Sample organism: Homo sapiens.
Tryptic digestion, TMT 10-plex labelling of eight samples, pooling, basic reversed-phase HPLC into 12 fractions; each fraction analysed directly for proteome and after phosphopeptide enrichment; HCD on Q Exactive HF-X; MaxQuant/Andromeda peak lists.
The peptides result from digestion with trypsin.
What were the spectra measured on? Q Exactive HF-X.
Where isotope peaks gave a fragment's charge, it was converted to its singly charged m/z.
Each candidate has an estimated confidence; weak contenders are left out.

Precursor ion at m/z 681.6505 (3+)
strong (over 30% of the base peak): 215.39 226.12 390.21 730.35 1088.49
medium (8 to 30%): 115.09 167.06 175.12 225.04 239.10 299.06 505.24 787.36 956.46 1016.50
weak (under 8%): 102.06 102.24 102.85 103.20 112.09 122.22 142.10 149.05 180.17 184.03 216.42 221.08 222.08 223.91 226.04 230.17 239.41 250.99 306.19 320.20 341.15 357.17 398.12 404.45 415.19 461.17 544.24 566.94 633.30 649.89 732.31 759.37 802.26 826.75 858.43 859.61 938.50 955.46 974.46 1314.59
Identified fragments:
102.06,E immonium
112.09,R-NH3 immonium
175.12,y1
226.12,int(PQ)
341.15,int(DPQ)
357.17,y7-NH3²⁺
390.21,y4
415.19,b3
505.24,y5
544.24,b4
633.30,y6
759.37,a7
787.36,b7
955.46,y9
1088.49,b10
Call: REEEVSGVSDPQPQDAGSR 0.99
Error: -0.2 ppm
Bond coverage: 8 of 18
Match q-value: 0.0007
From protein: E3 SUMO-protein ligase CBX4 (CBX4, O00257)
Location: 328-346
Species: Homo sapiens
Measured neutral mass: 2041.930 Da
Order not shown by the fragments: R1-E3, V5-G7, V8-D10, P11-P13, A16-S18